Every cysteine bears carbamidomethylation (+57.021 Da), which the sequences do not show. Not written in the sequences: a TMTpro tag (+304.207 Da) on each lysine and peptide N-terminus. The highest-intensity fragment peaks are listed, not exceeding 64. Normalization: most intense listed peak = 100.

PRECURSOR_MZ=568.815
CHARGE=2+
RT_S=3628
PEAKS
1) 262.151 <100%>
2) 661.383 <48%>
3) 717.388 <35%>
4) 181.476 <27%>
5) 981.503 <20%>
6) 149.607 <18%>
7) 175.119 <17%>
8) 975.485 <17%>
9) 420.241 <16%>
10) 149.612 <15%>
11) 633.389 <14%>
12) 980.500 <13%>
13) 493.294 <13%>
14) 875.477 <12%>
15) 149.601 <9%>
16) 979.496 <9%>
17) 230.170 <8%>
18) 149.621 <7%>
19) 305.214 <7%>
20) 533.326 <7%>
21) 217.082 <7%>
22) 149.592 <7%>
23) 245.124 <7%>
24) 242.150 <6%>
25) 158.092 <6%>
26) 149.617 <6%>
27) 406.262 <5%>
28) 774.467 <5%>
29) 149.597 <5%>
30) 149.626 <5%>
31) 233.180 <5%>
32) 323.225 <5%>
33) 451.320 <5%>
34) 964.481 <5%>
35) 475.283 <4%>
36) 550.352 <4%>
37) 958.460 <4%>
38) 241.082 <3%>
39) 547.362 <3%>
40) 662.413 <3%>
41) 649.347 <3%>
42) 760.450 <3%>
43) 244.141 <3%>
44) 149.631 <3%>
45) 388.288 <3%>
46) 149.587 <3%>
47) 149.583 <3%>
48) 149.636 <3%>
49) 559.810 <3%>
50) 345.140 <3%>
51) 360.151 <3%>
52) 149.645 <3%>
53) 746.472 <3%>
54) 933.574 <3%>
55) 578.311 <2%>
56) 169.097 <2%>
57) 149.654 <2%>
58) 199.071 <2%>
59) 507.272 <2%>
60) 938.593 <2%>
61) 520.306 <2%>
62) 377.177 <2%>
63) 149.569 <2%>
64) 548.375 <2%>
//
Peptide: DLQVDSR 0.99
PTMs: only the fixed ones
Molecular formula: C41[13C]7H82N12[15N]2O17
Organism: Mus musculus
Order not fixed by the main ion series: none
Ions assigned: 175.119 = y1, 262.151 = y2, 377.177 = y3, 717.388 = y6, 420.241 = b1, 533.326 = b2, 661.383 = b3, 760.450 = b4, 875.477 = b5, 158.092 = y1-17, 244.141 = y2-18, 245.124 = y2-17, 360.151 = y3-17, 633.389 = a3, 559.810 = precursor-18^2+, 242.150 = int. LQ, 305.214 = tag ion

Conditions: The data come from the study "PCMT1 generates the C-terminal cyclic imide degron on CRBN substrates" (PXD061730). Species in the dataset: Homo sapiens and Mus musculus. Conditions of this sample: run type: fraction series; material: hippocampus; tmt channels: wild type and Crbn knockout mice (4 each); fraction: 10. The protease used was trypsin. Fragmentation by HCD; spectra measured on Orbitrap Eclipse.